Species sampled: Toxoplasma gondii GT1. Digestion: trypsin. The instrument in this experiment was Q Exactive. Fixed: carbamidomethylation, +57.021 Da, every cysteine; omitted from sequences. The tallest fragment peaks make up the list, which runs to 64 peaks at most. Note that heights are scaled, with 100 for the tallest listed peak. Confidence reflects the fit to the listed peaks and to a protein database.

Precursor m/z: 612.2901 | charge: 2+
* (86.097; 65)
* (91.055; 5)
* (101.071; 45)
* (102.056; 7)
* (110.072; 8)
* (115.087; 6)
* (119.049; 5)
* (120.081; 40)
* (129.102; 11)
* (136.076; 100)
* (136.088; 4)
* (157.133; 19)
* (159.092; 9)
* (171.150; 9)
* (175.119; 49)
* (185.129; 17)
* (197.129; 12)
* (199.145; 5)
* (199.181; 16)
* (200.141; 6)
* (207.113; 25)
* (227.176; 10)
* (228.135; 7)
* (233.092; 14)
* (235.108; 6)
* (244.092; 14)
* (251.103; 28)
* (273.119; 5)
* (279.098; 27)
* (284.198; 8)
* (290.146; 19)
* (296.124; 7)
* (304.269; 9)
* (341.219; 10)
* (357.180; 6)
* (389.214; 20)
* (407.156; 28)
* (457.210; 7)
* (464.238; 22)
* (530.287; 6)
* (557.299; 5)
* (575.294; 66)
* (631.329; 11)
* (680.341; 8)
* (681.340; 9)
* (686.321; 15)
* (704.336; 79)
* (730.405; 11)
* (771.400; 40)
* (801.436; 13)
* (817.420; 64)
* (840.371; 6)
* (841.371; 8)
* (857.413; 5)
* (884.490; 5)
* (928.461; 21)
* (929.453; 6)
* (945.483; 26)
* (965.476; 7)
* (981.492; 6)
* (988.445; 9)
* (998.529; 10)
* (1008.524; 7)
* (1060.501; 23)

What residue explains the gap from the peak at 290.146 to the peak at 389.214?
The step is 99.068; valine (V) has residue mass 99.068 and matches it.

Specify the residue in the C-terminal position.
Arginine, written R.

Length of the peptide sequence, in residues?
9 amino acid residues.

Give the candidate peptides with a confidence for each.
YDQLEWVDR (almost certain, 99%)

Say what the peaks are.
86.097 imm L/I; 101.071 imm Q; 102.056 imm E; 136.076 imm Y; 159.092 imm W; 175.119 y1; 244.092 DQ internal; 251.103 a2; 273.119 y2-NH3; 279.098 b2; 290.146 y2; 357.180 DQL internal; 389.214 y3; 407.156 b3; 464.238 y7-H2O++; 575.294 y4; 686.321 y5-H2O; 704.336 y5; 817.420 y6; 928.461 y7-NH3; 945.483 y7; 1060.501 y8